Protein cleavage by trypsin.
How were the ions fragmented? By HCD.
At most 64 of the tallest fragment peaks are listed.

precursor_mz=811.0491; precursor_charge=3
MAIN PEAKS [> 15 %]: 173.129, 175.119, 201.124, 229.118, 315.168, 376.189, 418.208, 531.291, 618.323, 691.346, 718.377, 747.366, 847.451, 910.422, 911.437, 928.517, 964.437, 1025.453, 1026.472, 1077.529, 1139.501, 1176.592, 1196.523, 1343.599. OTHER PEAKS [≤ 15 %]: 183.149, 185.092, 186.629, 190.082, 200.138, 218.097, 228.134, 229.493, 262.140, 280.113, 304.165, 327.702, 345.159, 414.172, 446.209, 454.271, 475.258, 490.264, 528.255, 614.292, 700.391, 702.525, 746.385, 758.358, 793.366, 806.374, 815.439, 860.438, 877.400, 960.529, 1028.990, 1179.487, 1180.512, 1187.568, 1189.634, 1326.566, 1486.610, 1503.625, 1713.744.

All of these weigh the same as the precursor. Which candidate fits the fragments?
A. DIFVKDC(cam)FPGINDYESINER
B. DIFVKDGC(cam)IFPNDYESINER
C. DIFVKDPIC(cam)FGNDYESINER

Selected: C, DIFVKDPIC(cam)FGNDYESINER. Matched b and y ions: 14 for A, 14 for B and 19 for C.

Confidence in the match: confident
Peak annotations: {"175.119": "y1", "200.138": "internal IN-CO", "201.124": "a2", "228.134": "internal IN", "229.118": "b2", "304.165": "y2", "315.168": "internal SIN", "376.189": "b3", "418.208": "y3", "454.271": "internal KDPI", "475.258": "b4", "531.291": "y4", "618.323": "y5", "718.377": "b6", "747.366": "y6", "815.439": "b7", "910.422": "y7", "928.517": "b8", "1025.453": "y8", "1139.501": "y9", "1179.487": "y10-NH3", "1196.523": "y10", "1326.566": "y11-NH3", "1343.599": "y11", "1486.610": "y12-NH3", "1503.625": "y12", "1713.744": "y14"}